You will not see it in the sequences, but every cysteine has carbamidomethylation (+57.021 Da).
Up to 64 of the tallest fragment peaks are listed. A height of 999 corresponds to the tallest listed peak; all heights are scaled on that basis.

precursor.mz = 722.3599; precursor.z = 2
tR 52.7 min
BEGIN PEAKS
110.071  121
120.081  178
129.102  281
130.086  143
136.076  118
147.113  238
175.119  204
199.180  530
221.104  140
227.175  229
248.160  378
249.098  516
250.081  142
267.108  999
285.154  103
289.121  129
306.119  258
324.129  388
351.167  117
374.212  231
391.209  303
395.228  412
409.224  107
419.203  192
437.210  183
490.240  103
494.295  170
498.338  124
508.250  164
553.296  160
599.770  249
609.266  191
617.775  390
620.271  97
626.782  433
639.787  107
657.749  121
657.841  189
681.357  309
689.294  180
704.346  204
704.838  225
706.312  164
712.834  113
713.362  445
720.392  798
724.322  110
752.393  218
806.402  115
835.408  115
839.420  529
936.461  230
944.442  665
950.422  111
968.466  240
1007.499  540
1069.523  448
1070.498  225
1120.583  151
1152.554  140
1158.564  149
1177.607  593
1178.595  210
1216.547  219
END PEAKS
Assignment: EHGIATDPEVFTK
ID confidence: 99%
PTMs: none; Formula: C64H98N16O22; Monoisotopic mass: 1442.7042 Da; Precursor error: +0.8 ppm; Bonds covered: 11 of 12; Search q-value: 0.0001; Order not fixed by the main ion series: P8-E9
What each peak is:
| m/z | ion |
|---|---|
| 110.071 | Imm-H |
| 120.081 | Imm-F |
| 129.102 | y1-H2O |
| 130.086 | y1-NH3 |
| 147.113 | y1 |
| 248.160 | y2 |
| 249.098 | b2-H2O |
| 267.108 | b2 |
| 306.119 | b3-H2O |
| 324.129 | b3 |
| 395.228 | y3 |
| 419.203 | b4-H2O |
| 437.210 | b4 |
| 490.240 | b5-H2O |
| 494.295 | y4 |
| 508.250 | b5 |
| 657.841 | y12^2 |
| 706.312 | b7-H2O |
| 713.362 | prec-H2O^2 |
| 720.392 | y6 |
| 724.322 | b7 |
| 835.408 | y7 |
| 936.461 | y8 |
| 950.422 | b9 |
| 1007.499 | y9 |
| 1120.583 | y10 |
| 1177.607 | y11 |

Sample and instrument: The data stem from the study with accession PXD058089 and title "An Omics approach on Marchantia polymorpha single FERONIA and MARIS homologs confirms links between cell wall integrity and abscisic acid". Sampled organism(s): Marchantia polymorpha. The proteins were cleaved with trypsin. Instrument: Q Exactive Plus (fragmentation by HCD).